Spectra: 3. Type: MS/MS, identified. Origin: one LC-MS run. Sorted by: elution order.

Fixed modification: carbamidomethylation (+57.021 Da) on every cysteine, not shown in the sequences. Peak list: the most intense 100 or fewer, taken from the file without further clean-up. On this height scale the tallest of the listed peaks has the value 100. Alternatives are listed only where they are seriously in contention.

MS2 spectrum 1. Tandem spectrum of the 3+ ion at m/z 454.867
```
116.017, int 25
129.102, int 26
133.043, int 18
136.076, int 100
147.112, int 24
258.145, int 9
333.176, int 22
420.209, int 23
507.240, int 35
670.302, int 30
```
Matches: {"ASTSSCVYSSGEK": "good, 90%"}
Peak annotations: 129.102 y1-H2O | 133.043 immonium C(cam) | 136.076 immonium Y | 147.112 y1 | 258.145 y2-H2O | 333.176 y3 | 420.209 y4 | 507.240 y5 | 670.302 y6

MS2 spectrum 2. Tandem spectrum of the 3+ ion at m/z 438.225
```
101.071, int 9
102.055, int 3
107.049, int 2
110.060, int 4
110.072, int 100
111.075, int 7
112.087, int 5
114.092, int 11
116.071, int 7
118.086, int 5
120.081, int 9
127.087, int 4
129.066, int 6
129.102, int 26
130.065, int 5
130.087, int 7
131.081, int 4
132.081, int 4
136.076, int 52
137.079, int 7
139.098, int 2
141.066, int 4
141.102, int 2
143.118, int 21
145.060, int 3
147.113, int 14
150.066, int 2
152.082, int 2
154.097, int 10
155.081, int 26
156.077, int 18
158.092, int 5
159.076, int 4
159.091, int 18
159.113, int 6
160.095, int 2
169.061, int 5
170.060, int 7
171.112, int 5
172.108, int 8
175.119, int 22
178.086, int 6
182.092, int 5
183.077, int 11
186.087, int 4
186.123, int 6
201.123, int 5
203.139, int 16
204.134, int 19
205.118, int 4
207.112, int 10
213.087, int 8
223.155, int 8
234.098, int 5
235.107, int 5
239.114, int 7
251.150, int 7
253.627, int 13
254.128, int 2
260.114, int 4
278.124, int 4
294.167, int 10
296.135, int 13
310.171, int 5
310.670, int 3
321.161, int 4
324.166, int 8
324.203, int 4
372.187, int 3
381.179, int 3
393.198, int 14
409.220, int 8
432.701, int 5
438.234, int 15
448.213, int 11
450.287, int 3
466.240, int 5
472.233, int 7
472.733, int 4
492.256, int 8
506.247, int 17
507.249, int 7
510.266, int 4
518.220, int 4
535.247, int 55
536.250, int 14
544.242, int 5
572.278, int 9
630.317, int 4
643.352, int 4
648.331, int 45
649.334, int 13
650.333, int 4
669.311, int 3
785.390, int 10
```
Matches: {"QAGLGTHLSGSER": "firm, 99%"}
Peak annotations: 101.071 a1 | 102.055 immonium E | 110.072 immonium H | 111.075 immonium H isotope | 112.087 immonium R-NH3 | 158.092 y1-NH3 | 172.108 a2 | 175.119 y1 | 182.092 b2-H2O | 183.077 b2-NH3 | 239.114 b3-H2O | 278.124 GTH-H2O internal | 296.135 GTH internal | 324.166 b7-H2O++ | 393.198 y7++ | 409.220 b5-H2O | 448.213 y4 | 472.233 y9++ | 472.733 y9++ isotope | 510.266 b6-H2O | 518.220 y5-NH3 | 535.247 y5 | 536.250 y5 isotope | 630.317 y6-H2O | 648.331 y6 | 649.334 y6 isotope | 650.333 y6 2nd isotope | 785.390 y7

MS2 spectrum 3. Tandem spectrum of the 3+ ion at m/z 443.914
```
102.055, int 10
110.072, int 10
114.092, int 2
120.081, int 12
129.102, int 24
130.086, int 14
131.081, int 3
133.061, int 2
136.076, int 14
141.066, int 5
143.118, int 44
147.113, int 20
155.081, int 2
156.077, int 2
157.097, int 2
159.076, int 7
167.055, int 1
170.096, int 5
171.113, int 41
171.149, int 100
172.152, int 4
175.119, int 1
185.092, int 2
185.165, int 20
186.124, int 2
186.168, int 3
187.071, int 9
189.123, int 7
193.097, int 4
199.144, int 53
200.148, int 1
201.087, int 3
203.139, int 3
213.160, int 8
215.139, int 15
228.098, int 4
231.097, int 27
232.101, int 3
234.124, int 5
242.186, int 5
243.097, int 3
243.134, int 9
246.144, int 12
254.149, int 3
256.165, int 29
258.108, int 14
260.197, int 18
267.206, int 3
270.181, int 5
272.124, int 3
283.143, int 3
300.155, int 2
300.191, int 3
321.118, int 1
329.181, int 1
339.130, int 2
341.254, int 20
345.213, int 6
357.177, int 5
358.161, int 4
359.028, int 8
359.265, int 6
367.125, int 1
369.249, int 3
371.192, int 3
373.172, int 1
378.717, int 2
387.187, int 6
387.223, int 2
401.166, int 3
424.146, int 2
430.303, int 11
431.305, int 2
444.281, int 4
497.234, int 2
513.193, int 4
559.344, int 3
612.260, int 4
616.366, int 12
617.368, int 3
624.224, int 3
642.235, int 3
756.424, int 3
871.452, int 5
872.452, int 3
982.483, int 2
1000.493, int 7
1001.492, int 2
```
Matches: {"VVIEDGTGEAVLK": "firm, 99%"}
Peak annotations: 102.055 immonium E | 129.102 y1-H2O | 130.086 y1-NH3 | 147.113 y1 | 171.149 a2 | 172.152 a2 isotope | 199.144 b2 | 200.148 b2 isotope | 242.186 y2-H2O | 258.108 GEA internal | 260.197 y2 | 300.155 EAV internal | 341.254 y3-H2O | 357.177 GEAV internal | 358.161 IED internal | 359.265 y3 | 378.717 y8-H2O++ | 430.303 y4 | 431.305 y4 isotope | 559.344 y5 | 616.366 y6 | 617.368 y6 isotope | 756.424 y8-H2O | 871.452 y9-H2O | 872.452 y9-H2O isotope | 1000.493 y10-H2O | 1001.492 y10-H2O isotope

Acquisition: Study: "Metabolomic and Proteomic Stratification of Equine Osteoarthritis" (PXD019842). Sample organism: Equus caballus. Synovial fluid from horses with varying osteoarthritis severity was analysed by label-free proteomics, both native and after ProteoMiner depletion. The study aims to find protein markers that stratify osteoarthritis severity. Recorded for this sample: material: synovial fluid; extract: ProteoMiner depleted. Proteolytic enzyme: trypsin. The mass spectrometer used for acquisition was Q Exactive.